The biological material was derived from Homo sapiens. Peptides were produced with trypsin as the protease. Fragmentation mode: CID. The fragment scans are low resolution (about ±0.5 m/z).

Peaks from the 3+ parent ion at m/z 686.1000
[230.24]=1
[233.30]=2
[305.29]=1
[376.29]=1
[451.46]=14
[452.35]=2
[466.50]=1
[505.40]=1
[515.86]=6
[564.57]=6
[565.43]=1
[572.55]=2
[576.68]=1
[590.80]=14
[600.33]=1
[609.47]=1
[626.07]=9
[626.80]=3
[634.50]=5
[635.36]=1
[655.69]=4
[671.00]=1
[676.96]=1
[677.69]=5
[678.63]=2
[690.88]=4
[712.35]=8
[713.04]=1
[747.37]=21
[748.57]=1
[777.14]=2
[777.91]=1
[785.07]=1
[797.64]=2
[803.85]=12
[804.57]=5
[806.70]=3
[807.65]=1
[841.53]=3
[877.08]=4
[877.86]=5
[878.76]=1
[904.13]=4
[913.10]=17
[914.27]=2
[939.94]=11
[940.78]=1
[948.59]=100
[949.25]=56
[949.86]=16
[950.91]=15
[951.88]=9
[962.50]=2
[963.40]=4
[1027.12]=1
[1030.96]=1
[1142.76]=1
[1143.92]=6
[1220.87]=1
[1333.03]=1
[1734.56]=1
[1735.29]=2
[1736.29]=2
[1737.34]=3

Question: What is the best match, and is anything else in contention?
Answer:
  [+304.2071]-AEELK[+304.2071]AELLK[+304.2071] (almost certain, 99%)

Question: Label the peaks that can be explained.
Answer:
  747.37 b8++ or b4
  451.46 y1
  590.80 b5++
  803.85 b9++
  626.07 b6++
  712.35 y7++
  564.57 y2
  677.69 y3
  877.86 y5
  634.50 b3
  690.88 b7++
  655.69 y6++
  806.70 y4
  678.63 y3 M+1
  452.35 y1 M+1
  807.65 y4 M+1
  878.76 y5 M+1
  565.43 y2 M+1
  635.36 b3 M+1

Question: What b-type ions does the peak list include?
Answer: b3, b5, b6, b7 and b9.

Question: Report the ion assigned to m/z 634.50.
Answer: That's b3 at m/z 634.50, in other words the first 3 residues (AEE), charge 1+.